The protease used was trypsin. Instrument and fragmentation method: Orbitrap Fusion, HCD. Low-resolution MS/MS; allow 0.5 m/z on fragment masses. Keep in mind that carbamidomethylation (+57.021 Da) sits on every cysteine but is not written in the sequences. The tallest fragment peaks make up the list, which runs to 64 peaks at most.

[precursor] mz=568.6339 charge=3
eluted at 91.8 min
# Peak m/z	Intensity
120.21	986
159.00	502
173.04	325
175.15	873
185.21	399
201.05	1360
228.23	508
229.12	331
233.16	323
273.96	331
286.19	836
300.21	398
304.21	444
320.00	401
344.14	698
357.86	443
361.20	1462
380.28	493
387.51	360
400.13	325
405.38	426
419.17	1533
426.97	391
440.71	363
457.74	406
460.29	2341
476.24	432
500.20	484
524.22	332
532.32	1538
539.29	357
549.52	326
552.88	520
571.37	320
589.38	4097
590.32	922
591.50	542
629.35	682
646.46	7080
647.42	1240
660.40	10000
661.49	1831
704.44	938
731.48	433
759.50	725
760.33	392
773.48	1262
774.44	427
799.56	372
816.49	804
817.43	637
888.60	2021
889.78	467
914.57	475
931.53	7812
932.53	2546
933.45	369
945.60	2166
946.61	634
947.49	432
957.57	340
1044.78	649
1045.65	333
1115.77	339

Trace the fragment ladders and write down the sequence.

Converting the precursor at m/z 568.6339 (3+) to neutral mass gives 1702.880 Da.

y series, C-terminal residue first, counted from water plus a proton (19.018):
y1 175.15: +156.13 = R
y2 361.20: +186.05 = W
y3 460.29: +99.09 = V
y4 589.38: +129.09 = E
y5 660.40: +71.02 = A
y6 773.48: +113.08 = L/I
y7 888.60: +115.12 = D
y8 945.60: +57.00 = G
From the last y ion to the whole peptide (MH+): 758.29 = a stretch that the mass alone does not identify

b ladder as read from the N-terminus, with a proton (1.007) as the base:
b2 304.21: +303.20 = a gap, perhaps F + R, or M(+15.99) + R
b3 419.17: +114.96 = D
b4 532.32: +113.15 = L/I
b5 646.46: +114.14 = N
b6 759.50: +113.04 = L/I
b7 816.49: +56.99 = G
b8 931.53: +115.04 = D
b10 1115.77: +184.24 = a gap, perhaps A + L/I, or P + S

What the steps support is <gap 303.20>DLNLGDLAEVWR; they leave the rest open. L = Leu or Ile.

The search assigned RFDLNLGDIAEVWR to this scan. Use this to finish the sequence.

303.20 = RF (calculated 303.170)
Calculated mass 1702.879 Da; observed 1702.880 Da.

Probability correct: 0.99
Labelled peaks: y1 = 175.15; y2 = 361.20; y3 = 460.29; y4 = 589.38; y5 = 660.40; y6 = 773.48; y7 = 888.60; y8 = 945.60; b2 = 304.21; b3 = 419.17; b4 = 532.32; b5 = 646.46; b6 = 759.50; b6(2+) = 380.28; b7 = 816.49; b8 = 931.53; b10 = 1115.77; y4-H2O = 571.37; b2-H2O = 286.19; b5-NH3 = 629.35; a6 = 731.48; imm. F = 120.21; y4+i = 590.32; b5+i = 647.42; y5+i = 661.49; b6+i = 760.33; y7+i = 889.78; b8+i = 932.53; y8+i = 946.61